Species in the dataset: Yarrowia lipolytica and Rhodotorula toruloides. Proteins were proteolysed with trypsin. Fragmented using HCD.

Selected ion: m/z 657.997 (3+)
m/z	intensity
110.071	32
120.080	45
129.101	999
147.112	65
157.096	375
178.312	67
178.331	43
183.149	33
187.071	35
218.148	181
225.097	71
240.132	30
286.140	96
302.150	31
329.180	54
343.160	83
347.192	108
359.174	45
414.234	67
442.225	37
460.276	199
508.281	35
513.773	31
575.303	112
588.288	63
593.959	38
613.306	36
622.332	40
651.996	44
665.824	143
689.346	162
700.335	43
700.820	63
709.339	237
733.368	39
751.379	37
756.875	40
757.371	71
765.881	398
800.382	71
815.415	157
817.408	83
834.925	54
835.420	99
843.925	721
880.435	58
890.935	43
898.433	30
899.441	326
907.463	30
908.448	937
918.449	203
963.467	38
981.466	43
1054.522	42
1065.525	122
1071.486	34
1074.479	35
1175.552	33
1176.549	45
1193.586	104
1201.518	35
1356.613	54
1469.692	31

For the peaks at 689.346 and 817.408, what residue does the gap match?
Spacing 128.062 -> glutamine (Q), residue mass 128.059.

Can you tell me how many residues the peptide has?
18 amino acid residues.

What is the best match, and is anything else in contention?
GVEGVLSHQFTQNN[+0.9840]LEAK (confidence 0.98)

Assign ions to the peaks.
129.101,a(2)+
908.448,y(16)++
843.925,y(15)++
765.881,y(13)++
157.096,b(2)+
899.441,y(16)-H2O++
709.339,y(12)++
918.449,y(8)+
460.276,y(4)+
218.148,y(2)+
689.346,y(6)+
815.415,y(14)++
665.824,y(11)++
1065.525,y(9)+
575.303,y(5)+
347.192,y(3)+
1193.586,y(10)+
835.420,y(15)-NH3++
286.140,b(3)+
343.160,b(4)+
817.408,y(7)+
757.371,y(13)-NH3++
225.097,int SH
800.382,y(7)-NH3+
414.234,a(5)+
147.112,y(1)+
588.288,y(10)-H2O++
700.820,y(12)-NH3++
834.925,y(15)-H2O++
329.180,y(3)-H2O+
120.080,imm F
1176.549,y(10)-NH3+
651.996,prec-H2O+++
700.335,y(12)-H2O++
1054.522,b(10)+
756.875,y(13)-H2O++
442.225,b(5)+
187.071,int EG
110.071,imm H
907.463,b(9)+

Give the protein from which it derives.
RHTO0S03e05490g1_1 (RHTO0S_03e05490g, A0A061AS41, Rhodotorula toruloides), residues 186 to 203 (not unique: other genes encoding it, 1).

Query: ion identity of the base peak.
It is a(2)+ at m/z 129.101: the first 2 residues (GV), charge 1+, minus CO.

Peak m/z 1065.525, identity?
The signal at m/z 1065.525 corresponds to y(9)+, namely the last 9 residues (FTQNNLEAK), charge 1+.

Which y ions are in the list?
y1, y2, y3, y4, y5, y6, y7, y8, y9, y10, y11, y12, y13, y14, y15 and y16.